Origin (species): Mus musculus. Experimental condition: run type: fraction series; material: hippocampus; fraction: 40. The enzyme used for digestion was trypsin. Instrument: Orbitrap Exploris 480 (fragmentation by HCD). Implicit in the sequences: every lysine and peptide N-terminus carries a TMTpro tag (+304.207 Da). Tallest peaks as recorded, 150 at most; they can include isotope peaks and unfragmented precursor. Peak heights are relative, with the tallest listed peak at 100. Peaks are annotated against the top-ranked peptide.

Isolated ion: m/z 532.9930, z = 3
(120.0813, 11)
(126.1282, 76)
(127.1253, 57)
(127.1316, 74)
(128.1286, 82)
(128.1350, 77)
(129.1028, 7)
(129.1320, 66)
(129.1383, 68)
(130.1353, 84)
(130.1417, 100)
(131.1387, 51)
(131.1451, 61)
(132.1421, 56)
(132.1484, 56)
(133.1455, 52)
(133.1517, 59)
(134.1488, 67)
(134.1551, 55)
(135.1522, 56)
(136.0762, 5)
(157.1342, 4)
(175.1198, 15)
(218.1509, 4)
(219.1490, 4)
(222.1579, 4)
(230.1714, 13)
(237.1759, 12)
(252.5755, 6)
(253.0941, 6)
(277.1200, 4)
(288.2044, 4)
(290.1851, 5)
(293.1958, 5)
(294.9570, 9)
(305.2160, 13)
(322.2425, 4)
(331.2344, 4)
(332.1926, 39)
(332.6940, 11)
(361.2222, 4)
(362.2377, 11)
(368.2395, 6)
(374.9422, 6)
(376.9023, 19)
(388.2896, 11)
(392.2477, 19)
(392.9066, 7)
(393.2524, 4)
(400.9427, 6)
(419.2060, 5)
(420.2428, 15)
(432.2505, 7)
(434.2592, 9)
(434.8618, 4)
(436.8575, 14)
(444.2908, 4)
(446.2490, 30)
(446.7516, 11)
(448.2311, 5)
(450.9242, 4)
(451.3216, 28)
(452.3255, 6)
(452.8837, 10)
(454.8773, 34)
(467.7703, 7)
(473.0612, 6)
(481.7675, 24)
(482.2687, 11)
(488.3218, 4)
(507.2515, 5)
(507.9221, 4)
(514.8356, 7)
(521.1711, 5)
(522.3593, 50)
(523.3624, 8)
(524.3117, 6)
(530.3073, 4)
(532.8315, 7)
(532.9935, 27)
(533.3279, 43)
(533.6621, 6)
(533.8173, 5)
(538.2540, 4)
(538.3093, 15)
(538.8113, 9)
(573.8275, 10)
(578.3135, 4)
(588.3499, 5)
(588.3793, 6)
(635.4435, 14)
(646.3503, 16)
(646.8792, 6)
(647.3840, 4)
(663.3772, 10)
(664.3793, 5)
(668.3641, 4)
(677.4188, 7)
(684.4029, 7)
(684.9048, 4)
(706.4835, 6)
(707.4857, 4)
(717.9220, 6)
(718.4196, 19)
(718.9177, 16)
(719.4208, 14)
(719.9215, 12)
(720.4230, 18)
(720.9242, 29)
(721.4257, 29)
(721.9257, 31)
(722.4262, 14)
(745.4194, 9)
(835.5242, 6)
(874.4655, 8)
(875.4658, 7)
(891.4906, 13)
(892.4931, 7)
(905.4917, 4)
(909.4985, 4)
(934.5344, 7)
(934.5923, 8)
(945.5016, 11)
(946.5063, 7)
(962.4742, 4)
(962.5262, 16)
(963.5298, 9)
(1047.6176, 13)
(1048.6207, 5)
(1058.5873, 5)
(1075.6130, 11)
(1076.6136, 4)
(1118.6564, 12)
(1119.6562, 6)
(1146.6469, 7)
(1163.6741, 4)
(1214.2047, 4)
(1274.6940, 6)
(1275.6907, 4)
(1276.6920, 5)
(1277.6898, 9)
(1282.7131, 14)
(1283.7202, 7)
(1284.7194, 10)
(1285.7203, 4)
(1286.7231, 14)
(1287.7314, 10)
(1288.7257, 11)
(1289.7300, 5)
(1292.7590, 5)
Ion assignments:
m/z 130.1417: reporter ion
m/z 130.1353: reporter ion
m/z 128.1286: reporter ion
m/z 128.1350: reporter ion
m/z 126.1282: reporter ion
m/z 127.1316: reporter ion
m/z 129.1383: reporter ion
m/z 134.1488: reporter ion
m/z 129.1320: reporter ion
m/z 131.1451: reporter ion
m/z 133.1517: reporter ion
m/z 127.1253: reporter ion
m/z 135.1522: reporter ion
m/z 132.1484: reporter ion
m/z 132.1421: reporter ion
m/z 134.1551: reporter ion
m/z 133.1455: reporter ion
m/z 131.1387: reporter ion
m/z 522.3593: y2
m/z 533.3279: precursor+++ isotope
m/z 332.1926: b3++
m/z 446.2490: b5++
m/z 451.3216: y1
m/z 532.9935: precursor+++
m/z 481.7675: b6++
m/z 962.5262: b6
m/z 646.3503: b3-NH3
m/z 538.3093: b7++
m/z 635.4435: y3
m/z 305.2160: tag ion
m/z 891.4906: b5
m/z 1047.6176: a7
m/z 1118.6564: a8
m/z 332.6940: b3++ isotope
m/z 446.7516: b5++ isotope
m/z 1075.6130: b7
m/z 482.2687: b6++ isotope
m/z 945.5016: b6-NH3
m/z 663.3772: b3
m/z 573.8275: b8++
m/z 963.5298: b6 isotope
m/z 745.4194: b4-NH3
m/z 538.8113: b7++ isotope
m/z 874.4655: b5-NH3
m/z 934.5923: y6
m/z 523.3624: y2 isotope
m/z 1146.6469: b8
m/z 892.4931: b5 isotope
m/z 946.5063: b6-NH3 isotope
m/z 934.5344: a6
m/z 875.4658: b5-NH3 isotope
m/z 835.5242: y5
m/z 1119.6562: a8 isotope
m/z 706.4835: y4
m/z 452.3255: y1 isotope
m/z 533.6621: precursor+++ 2nd isotope
m/z 1058.5873: b7-NH3
m/z 664.3793: b3 isotope
m/z 1048.6207: a7 isotope
m/z 1076.6136: b7 isotope
m/z 707.4857: y4 isotope
Putative IDs:
1. RSDVEAIAK, near certain, 99%
Molecular formula: C57[13C]14H123N15[15N]4O21
Share of listed intensity explained: 70%
Bonds covered: 6 of 8
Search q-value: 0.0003
Species: Mus musculus
Observed mass: 1595.957 Da
Order taken from the database: R1-D3